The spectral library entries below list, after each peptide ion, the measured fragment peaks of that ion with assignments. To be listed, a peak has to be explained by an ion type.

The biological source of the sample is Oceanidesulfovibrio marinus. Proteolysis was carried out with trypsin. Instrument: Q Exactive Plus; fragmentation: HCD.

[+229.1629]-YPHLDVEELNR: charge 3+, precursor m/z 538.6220
102.055	7	immonium E
110.072	81	immonium H
136.076	13	immonium Y
175.119	34	y1
230.170	35	cleaved tag
314.176	100	b3^2
370.718	9	b4^2
393.233	64	b1
402.245	12	y3
428.231	99	b5^2
477.765	7	b6^2
490.286	37	b2
531.288	17	y4
542.286	7	b7^2
599.350	10	a3
606.808	7	b8^2
627.345	47	b3
660.330	28	y5
759.399	30	y6
874.426	50	y7
987.509	15	y8
Confidence: firm

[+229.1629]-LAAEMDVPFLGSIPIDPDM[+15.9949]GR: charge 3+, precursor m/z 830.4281
104.053	3	immonium M
175.119	2	y1
183.149	13	IP-CO internal
211.144	5	IP internal
217.133	32	PF-CO internal
232.140	2	y2
240.133	6	LGS-H2O internal
245.128	41	PF internal
247.074	5	MD internal
258.144	2	LGS internal
315.177	13	y3-CH4SO
326.170	6	PID internal
343.254	3	b1
358.212	16	PFL internal
379.175	12	y3
414.290	4	b2
415.233	10	PFLG internal
458.712	16	y8^2
485.327	5	b3
502.266	4	PFLGS internal
527.257	38	y5-CH4SO
591.255	51	y5
614.370	13	b4
642.283	2	y6-CH4SO
706.282	10	y6
745.411	5	b5
819.365	3	y7
852.420	45	y8-CH4SO
860.438	70	b6
916.419	66	y8
931.511	5	a7
941.496	3	b7-H2O
959.506	100	b7
1029.503	2	y9
1052.531	2	y10-CH4SO
1109.556	6	y11-CH4SO
1116.533	3	y10
1173.556	7	y11
1203.628	10	b9
1316.710	2	b10
1442.753	6	b12-H2O
Confidence: firm